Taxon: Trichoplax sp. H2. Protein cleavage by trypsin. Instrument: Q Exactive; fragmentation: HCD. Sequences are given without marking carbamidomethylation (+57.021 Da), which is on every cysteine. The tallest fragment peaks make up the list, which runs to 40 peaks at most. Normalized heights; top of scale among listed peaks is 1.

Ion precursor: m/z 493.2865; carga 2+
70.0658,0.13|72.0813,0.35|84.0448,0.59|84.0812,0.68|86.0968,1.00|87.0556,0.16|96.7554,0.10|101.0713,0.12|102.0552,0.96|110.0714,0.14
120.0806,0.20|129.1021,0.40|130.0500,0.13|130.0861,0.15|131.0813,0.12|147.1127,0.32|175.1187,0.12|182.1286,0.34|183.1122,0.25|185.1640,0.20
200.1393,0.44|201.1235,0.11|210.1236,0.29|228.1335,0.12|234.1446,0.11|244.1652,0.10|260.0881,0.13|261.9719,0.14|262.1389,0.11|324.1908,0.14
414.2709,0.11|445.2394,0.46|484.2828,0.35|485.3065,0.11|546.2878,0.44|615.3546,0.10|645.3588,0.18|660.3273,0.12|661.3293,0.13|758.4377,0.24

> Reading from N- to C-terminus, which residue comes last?
Lysine, written K.

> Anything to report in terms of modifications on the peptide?
No, nothing to report.

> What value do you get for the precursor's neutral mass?
984.558 Da. Working: subtract the proton mass 1.00728 from the m/z, then multiply by 2.

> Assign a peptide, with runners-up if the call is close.
  QVIVTPNSK, probability 0.99

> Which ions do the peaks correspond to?
147.1127  y1
234.1446  y2
445.2394  y4
546.2878  y5
645.3588  y6
758.4377  y7
228.1335  b2
129.1021  y1-H2O
130.0861  y1-NH3
210.1236  b2-H2O
324.1908  b3-NH3
101.0713  a1
200.1393  a2
484.2828  precursor-H2O 2+
183.1122  internal VT-H2O
201.1235  internal VT
70.0658  P immonium
72.0813  V immonium
84.0448  Q-NH3 immonium
84.0812  K-NH3 immonium
86.0968  L/I immonium
87.0556  N immonium

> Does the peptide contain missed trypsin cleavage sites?
None.